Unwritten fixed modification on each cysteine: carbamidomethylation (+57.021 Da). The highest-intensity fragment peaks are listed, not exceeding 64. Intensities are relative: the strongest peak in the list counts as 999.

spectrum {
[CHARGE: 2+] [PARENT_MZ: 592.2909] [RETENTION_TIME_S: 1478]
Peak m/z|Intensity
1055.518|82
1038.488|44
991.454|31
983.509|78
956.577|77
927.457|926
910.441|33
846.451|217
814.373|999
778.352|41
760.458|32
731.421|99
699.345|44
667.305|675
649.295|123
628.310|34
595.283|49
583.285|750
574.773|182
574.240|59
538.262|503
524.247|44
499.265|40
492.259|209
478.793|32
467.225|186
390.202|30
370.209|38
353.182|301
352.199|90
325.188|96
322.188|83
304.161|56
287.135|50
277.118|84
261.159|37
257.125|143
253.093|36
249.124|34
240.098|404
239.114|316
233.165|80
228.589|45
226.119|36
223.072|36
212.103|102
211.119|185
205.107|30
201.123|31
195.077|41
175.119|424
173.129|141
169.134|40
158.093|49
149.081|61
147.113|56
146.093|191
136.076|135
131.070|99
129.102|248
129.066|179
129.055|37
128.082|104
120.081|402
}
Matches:
  QQLFEAYER (0.99)
Mods: none; Formula: C53H78N14O17; Monoisotopic mass: 1182.5669 Da; Mass error: +0.3 ppm; Explained intensity: 70%; Bonds covered: 8 of 8; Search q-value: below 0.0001; Source protein: Centrosomal protein of 152 kDa (CEP152, O94986); Position in protein: 702-710; Taxon: Homo sapiens
Explained peaks: 175.119: y1, 304.161: y2, 467.225: y3, 538.262: y4, 667.305: y5, 814.373: y6, 927.457: y7, 1055.518: y8, 257.125: b2, 370.209: b3, 158.093: y1-NH3, 287.135: y2-NH3, 649.295: y5-H2O, 1038.488: y8-NH3, 239.114: b2-H2O, 240.098: b2-NH3, 352.199: b3-H2O, 353.182: b3-NH3, 499.265: b4-H2O, 628.310: b5-H2O, 699.345: b6-H2O, 991.454: b8-H2O, 583.285: precursor-H2O++, 233.165: internal-LF-CO, 249.124: internal-FE-CO, 261.159: internal-LF, 277.118: internal-FE, 390.202: internal-LFE, 120.081: Imm-F, 136.076: Imm-Y

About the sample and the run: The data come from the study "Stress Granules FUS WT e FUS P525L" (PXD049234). Sample source (organism): Homo sapiens. Conditions of this sample: material: stress granule immunoprecipitate; genotype: FUS P525L; treatment: anti-GFP pull-down (GFP-G3BP1); stress: sodium arsenite 0.5 mM. Digestion: trypsin. The fragmentation method was HCD, and the measurements were made on Orbitrap Exploris 480.